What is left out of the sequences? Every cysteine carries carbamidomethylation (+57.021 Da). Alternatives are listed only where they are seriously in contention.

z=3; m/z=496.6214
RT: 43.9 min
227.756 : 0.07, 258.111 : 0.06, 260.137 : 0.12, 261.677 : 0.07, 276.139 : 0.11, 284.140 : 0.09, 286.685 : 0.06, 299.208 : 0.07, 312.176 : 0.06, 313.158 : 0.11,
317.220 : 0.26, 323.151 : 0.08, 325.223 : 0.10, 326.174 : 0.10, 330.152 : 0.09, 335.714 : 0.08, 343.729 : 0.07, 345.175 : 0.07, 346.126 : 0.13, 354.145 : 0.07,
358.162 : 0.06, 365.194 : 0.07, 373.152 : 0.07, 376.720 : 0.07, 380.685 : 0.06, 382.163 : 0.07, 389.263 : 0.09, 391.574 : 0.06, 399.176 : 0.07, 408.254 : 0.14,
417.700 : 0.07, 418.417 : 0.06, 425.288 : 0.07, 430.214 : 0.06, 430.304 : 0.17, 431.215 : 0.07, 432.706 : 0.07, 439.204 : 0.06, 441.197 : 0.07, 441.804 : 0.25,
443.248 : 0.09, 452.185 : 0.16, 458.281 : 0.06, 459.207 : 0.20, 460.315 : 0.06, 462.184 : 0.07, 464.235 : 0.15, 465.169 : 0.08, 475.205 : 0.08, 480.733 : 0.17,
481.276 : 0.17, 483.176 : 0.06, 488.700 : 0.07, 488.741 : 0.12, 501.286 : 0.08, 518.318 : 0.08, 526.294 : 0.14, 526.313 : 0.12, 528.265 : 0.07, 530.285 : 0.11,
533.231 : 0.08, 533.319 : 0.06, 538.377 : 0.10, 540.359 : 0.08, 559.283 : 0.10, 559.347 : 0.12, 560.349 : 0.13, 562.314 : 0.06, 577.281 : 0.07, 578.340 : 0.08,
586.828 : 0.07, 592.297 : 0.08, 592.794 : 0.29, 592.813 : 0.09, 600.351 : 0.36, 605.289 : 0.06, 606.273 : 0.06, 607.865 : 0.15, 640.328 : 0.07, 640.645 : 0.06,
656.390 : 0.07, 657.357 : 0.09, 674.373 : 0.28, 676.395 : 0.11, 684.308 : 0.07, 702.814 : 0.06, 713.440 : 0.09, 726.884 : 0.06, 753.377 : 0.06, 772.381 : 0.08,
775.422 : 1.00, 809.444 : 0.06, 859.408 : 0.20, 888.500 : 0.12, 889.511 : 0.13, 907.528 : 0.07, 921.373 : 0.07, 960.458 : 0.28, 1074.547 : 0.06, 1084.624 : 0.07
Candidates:
#1 FQKPVITDELVAK: high, 99%
PTMs: none
Formula: C69H114N16O20
Theoretical neutral mass: 1486.8395 Da
Precursor mass error: +1.9 ppm
Intensity explained: 31%
Bonds covered: 9 of 12
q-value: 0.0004
Order not shown by the fragments: F1-Q2, V11-K13
Interpreted peaks: 317.220 is y3, 430.304 is y4, 559.347 is y5, 674.373 is y6, 775.422 is y7, 888.500 is y8, 1084.624 is y10, 276.139 is b2, 501.286 is b4, 600.351 is b5, 713.440 is b6, 299.208 is y3-H2O, 657.357 is y6-NH3, 325.223 is KPV internal, 346.126 is TDE internal, 358.162 is DEL internal, 459.207 is ITDE internal, 889.511 is y8 M+1

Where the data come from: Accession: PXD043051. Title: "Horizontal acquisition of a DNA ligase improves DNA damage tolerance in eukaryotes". The origin of the sample is Adineta vaga. Experimental condition: material: whole animal soluble protein extract. The proteins were cleaved with trypsin. MS used: timsTOF Pro.